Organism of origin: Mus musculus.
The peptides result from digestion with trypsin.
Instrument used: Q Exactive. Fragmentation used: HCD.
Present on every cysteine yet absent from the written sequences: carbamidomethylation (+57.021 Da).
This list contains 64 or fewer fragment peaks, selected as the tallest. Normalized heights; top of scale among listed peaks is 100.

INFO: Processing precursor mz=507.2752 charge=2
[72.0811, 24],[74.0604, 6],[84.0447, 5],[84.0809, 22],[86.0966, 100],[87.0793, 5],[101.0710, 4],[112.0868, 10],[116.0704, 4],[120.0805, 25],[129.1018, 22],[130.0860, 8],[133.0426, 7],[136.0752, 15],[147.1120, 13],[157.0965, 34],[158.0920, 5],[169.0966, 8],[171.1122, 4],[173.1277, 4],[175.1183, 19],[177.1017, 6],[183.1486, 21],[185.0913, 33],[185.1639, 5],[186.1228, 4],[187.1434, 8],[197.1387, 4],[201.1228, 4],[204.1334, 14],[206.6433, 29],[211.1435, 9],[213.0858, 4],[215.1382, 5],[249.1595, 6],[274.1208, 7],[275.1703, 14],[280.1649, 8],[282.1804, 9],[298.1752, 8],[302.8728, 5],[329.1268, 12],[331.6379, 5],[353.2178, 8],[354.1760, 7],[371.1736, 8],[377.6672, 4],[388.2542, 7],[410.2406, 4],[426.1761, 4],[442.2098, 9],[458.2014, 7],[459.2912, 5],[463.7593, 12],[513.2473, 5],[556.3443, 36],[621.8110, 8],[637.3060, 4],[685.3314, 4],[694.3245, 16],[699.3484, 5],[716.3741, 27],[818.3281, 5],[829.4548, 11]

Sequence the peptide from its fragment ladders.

The neutral mass is 1012.536 Da for the 2+ precursor at m/z 507.2752.

y ladder as read from the C-terminus, with water plus a proton (19.018) as the base:
y1 147.1120: +128.0942 = K
y2 204.1334: +57.0214 = G
y3 275.1703: +71.0369 = A
y4 388.2542: +113.0839 = L/I
y5 459.2912: +71.0370 = A
y6 556.3443: +97.0531 = P
y7 716.3741: +160.0298 = C(+57.02)
y8 829.4548: +113.0807 = L/I
MH+ minus the last y ion: 184.09 = a gap consistent with P + S

b ions: N-terminus first, starting mass one proton (1.007):
b2 185.0913: +184.0840 = a gap consistent with P + S
b3 298.1752: +113.0839 = L/I
b4 458.2014: +160.0262 = C(+57.02)

So far the sequence reads {184.0840}LCPALAGK, with masses in place of the unread parts. Mass does not tell L from I, so L stands for either.

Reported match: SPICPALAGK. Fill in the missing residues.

The gap of 184.0840 is SP, calculated 184.085.
Peptide mass: 1012.538 Da (calculated).

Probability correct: 99%
Fragment ions: 147.1120 y(1); 204.1334 y(2); 275.1703 y(3); 388.2542 y(4); 459.2912 y(5); 556.3443 y(6); 716.3741 y(7); 829.4548 y(8); 463.7593 y(9) 2+; 185.0913 b(2); 298.1752 b(3); 458.2014 b(4); 129.1018 y(1)-H2O; 130.0860 y(1)-NH3; 186.1228 y(2)-H2O; 699.3484 y(7)-NH3; 280.1649 b(3)-H2O; 157.0965 a(2); 169.0966 internal-PA; 183.1486 internal-PI-CO; 211.1435 internal-PI; 274.1208 internal-IC; 282.1804 internal-PAL; 329.1268 internal-CPA; 353.2178 internal-PALA; 371.1736 internal-PIC; 410.2406 internal-PALAG; 442.2098 internal-ICPA; 84.0809 imm K-NH3; 86.0966 imm L/I; 133.0426 imm C(cam)